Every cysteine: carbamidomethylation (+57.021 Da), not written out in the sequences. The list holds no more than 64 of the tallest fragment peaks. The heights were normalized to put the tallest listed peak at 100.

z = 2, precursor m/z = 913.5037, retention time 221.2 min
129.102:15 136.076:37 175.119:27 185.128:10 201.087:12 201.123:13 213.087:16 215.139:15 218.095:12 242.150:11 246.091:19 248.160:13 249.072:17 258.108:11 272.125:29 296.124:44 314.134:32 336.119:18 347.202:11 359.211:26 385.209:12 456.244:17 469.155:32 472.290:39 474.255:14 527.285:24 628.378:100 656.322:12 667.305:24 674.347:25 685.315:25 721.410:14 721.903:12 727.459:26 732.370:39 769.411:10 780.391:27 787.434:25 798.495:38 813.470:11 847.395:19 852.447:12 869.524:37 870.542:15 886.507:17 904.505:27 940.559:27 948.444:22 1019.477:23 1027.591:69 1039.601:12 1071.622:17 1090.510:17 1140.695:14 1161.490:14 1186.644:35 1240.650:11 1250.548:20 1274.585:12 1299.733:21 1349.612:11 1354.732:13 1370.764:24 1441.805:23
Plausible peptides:
1. GVVEAALDSSLAIARPEK [0.90]
Theoretical neutral mass: 1824.9945 Da; Error: -0.9 ppm; Backbone bonds with an ion: 5 of 17; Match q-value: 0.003
Fragment matches:
y11: 1186.644
p-18^2+: 904.505
y13: 1370.764
b6: 527.285
y14: 1441.805
y12: 1299.733
b5: 456.244
y10: 1071.622
a2: 129.102
y14^2+: 721.410
b4: 385.209
Apparently also in the isolation window: NMITGAAQMDGAILVCAATDGPMAQTK [z=3] - b2 246.091, y2 248.160, y7 732.370, y8 847.395, y9 948.444, y12 1250.548, b13 1274.585

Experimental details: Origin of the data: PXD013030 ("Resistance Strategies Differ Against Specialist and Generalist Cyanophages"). Sample conditions: organism: Synechococcus; treatment: cyanophage infection. Digest: trypsin. Which instrument and fragmentation? Q Exactive and HCD.